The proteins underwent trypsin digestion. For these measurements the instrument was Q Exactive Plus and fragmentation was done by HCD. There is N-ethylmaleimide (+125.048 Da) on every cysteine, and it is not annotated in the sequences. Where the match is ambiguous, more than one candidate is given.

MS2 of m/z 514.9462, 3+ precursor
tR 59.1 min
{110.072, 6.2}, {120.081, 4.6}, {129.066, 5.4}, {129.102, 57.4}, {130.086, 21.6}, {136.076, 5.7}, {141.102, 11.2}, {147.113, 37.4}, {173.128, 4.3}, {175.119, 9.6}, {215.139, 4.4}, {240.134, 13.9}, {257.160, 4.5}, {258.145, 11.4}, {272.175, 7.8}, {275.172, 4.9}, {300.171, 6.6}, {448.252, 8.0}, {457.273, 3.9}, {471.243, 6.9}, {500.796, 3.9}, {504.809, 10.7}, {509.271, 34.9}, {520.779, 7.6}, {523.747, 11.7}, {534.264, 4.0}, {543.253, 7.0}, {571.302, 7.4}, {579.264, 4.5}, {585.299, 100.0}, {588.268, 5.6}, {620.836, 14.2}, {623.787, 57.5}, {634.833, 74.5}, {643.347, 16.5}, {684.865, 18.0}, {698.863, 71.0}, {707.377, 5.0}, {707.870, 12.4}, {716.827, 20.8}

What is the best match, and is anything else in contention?
AERADRLEVEVQK
Reliability: firm, 99%
Alternatives: none found

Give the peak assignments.
147.113 (y1); 275.172 (y2); 500.796 (y8^2); 448.252 (y11^3); 543.253 (b5); 471.243 (b8^2); 520.779 (b9^2); 585.299 (b10^2); 634.833 (b11^2); 698.863 (b12^2); 129.102 (y1-H2O); 130.086 (y1-NH3); 257.160 (y2-H2O); 258.145 (y2-NH3); 509.271 (p-NH3^3)